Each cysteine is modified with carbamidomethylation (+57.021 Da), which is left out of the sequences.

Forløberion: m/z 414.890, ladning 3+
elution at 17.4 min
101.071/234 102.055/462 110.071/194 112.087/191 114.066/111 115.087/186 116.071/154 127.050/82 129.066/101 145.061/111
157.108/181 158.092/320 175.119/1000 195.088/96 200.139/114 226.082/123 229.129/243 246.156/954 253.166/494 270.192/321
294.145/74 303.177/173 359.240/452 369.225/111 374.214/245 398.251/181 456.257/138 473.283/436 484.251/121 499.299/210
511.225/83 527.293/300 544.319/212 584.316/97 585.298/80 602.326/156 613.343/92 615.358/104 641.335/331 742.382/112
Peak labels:
m/z 175.119: y1
m/z 246.156: y2
m/z 253.166: b2-NH3
m/z 102.055: E immonium
m/z 359.240: y3
m/z 473.283: y4
m/z 641.335: b5
m/z 270.192: b2
m/z 158.092: y1-NH3
m/z 527.293: b4
m/z 229.129: y2-NH3
m/z 101.071: Q immonium
m/z 499.299: a4
m/z 112.087: R-NH3 immonium
m/z 398.251: b3
m/z 157.108: y1-H2O
m/z 602.326: y5
m/z 456.257: y4-NH3
m/z 584.316: y5-H2O
m/z 613.343: a5
m/z 585.298: y5-NH3
Rank 1: LRQENENLAR
Estimated probability: 99%
Other candidates: none
Modified residues: none; Molecular formula: C50H87N19O18; Calculated mass: 1241.6476 Da; Share of listed intensity explained: 73%; Cleavages seen: 8 of 9; Source protein: Myocilin (MYOC, Q99972); Organism: Homo sapiens

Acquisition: Sample source (organism): Homo sapiens. Conditions of this sample: material: normal palmar fascia explant tissue; clinical group: normal (carpal tunnel surgery control). The protease used was trypsin. Acquisition was done on Q Exactive.